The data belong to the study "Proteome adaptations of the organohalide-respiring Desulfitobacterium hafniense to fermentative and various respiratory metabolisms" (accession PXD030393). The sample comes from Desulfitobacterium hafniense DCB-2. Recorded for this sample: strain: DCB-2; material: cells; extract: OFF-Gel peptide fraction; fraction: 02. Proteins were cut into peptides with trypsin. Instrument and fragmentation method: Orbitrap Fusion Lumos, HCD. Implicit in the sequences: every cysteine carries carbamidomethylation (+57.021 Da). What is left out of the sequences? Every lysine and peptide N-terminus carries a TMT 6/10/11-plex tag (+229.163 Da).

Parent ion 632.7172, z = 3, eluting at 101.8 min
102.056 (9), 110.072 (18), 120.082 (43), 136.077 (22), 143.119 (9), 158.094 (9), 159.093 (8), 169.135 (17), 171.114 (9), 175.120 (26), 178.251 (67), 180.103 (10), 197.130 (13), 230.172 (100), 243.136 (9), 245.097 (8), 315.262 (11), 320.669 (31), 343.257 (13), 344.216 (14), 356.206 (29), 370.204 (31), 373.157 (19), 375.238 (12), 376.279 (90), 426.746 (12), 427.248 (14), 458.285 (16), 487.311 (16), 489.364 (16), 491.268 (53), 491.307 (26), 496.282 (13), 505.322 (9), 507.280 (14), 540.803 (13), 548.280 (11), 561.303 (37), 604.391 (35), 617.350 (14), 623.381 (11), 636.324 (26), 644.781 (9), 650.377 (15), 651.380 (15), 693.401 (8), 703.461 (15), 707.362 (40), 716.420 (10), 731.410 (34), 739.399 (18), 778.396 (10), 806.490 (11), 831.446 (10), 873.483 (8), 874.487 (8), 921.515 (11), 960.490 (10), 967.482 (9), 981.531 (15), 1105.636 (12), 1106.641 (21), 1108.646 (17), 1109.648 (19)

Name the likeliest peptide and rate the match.
SHEGVLEVLVLDK
Confidence in the match: near certain
Also possible: none close

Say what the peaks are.
230.17: cleaved tag
376.28: y1
491.27: b7++
604.39: y3
370.20: b5++
320.67: b4++
491.31: y2
739.40: b5
110.07: Imm-H
981.53: b7
703.46: y4
540.80: b8++
426.75: b6++
102.06: Imm-E